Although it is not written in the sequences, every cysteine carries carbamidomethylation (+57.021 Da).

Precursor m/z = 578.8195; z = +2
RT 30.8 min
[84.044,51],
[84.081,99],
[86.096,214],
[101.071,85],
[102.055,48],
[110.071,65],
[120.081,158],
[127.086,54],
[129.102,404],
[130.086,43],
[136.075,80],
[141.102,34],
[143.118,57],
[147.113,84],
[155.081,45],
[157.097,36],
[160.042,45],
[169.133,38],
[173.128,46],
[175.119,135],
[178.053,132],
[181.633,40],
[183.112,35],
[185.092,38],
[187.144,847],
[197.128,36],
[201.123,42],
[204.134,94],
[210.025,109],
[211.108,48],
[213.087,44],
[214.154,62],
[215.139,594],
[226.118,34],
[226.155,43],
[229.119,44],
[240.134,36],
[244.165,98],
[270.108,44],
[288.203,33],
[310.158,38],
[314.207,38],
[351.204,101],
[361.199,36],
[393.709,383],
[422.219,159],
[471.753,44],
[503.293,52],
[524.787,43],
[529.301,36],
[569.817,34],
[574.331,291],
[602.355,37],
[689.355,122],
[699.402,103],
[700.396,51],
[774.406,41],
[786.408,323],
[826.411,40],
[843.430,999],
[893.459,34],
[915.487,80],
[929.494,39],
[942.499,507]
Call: TLVGPDANTIR (firm)
PTMs: none
Chemical formula: C49H85N15O17
Calculated mass: 1155.6248 Da
Precursor mass error: -0.3 ppm
Intensity explained: 70%
Protein match: Envoplakin (Evpl, Q9D952)
Residues: 198-208
Species: Mus musculus
Measured neutral mass: 1155.624 Da
Order not fixed by the main ion series: T1-L2, N8-T9
Assigned peaks:
175.119 → y1
288.203 → y2
503.293 → y4
574.331 → y5
689.355 → y6
786.408 → y7
393.709 → y7(2+)
843.430 → y8
422.219 → y8(2+)
942.499 → y9
471.753 → y9(2+)
215.139 → b2
314.207 → b3
826.411 → y8-NH3
197.128 → b2-H2O
187.144 → a2
569.817 → precursor-H2O(2+)
127.086 → GP-CO internal
129.102 → VG-CO internal
155.081 → GP internal
157.097 → VG internal
185.092 → PD-CO internal
213.087 → PD internal
270.108 → GPD internal
86.096 → L/I immonium

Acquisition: Source species: Mus musculus. Experimental condition: material: keratinocytes; genotype: Cre-inducible TurboID-MAP3K1 transgenic. Enzyme used for proteolysis: trypsin. The fragmentation method was HCD, and the measurements were made on Orbitrap Eclipse.